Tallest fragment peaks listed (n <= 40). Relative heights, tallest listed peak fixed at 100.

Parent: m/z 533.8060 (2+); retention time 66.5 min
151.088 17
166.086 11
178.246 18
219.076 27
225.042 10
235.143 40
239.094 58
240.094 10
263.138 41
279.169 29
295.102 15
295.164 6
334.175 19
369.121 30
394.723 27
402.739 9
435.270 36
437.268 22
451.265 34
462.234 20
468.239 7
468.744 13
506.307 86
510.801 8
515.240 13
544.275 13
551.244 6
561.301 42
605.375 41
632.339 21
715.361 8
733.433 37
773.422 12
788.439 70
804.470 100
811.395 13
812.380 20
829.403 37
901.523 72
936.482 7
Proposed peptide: VYAQVARLF (near certain, 99%)
Mods: none
Backbone bonds with an ion: 7 of 8
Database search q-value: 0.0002
Species: Homo sapiens
Order not shown by the fragments: V1-Y2
Fragment ions:
804.47	y7
506.31	y4
901.52	b8
788.44	b7
561.30	b5
605.38	y5
263.14	b2
235.14	a2
733.43	y6
435.27	y3
451.27	b8 2+
279.17	y2
394.72	b7 2+
632.34	b6
462.23	b4
334.18	b3
544.28	b5-NH3
166.09	y1
402.74	y7 2+

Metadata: The sample originates from Homo sapiens. Experimental condition: material: CD34-enriched hematopoietic progenitor cells from mobilized blood; clinical group: benign (no hematological malignancy); extract: HLA class I peptides (W6/32 immunoaffinity); method: nano-LC-MS/MS, Orbitrap Fusion Lumos, CID, positive. The peptides under study were measured in the absence of a protease digestion step. Fragmentation type: CID.